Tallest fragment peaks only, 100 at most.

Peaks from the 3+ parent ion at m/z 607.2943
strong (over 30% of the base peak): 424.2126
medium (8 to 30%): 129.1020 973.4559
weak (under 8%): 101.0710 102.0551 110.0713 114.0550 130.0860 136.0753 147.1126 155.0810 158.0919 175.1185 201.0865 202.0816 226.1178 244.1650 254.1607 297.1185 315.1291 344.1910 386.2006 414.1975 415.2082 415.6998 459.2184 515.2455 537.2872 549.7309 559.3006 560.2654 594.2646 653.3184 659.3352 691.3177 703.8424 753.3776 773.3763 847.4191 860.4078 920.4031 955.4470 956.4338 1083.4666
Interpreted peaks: 114.0550 = b1; 158.0919 = y1-NH3; 175.1185 = y1; 201.0865 = b2; 202.0816 = int. SN; 254.1607 = int. PR; 297.1185 = b3-H2O; 315.1291 = b3; 344.1910 = int. TNK; 386.2006 = a4; 414.1975 = b4; 415.2082 = y7-H2O^2; 415.6998 = y7-NH3^2; 424.2126 = y7^2; 459.2184 = int. NKTD; 515.2455 = b5; 594.2646 = y5; 653.3184 = y11^2; 703.8424 = y12^2; 753.3776 = y13^2; 847.4191 = y7; 955.4470 = b9-H2O; 956.4338 = b9-NH3; 973.4559 = b9
Suggested sequence: [+42.0106]-ASNVTNKTDPRSMNSR
Assignment confidence: near certain
Alternatives: none
Modifications: acetylation on the N-terminus
Molecular formula: C71H122N26O28S
Calculated monoisotopic mass: 1818.8643 Da
Precursor error: -1.7 ppm
Matched intensity: 79%
Taxon: Homo sapiens
Precursor neutral mass: 1818.861 Da

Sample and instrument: The sample was taken from Homo sapiens. The sample: method: strong cation exchange fractionation; extract: strong cation exchange peptide fraction; fraction: SCX fraction 4. The proteins underwent trypsin digestion. Acquired with HCD fragmentation.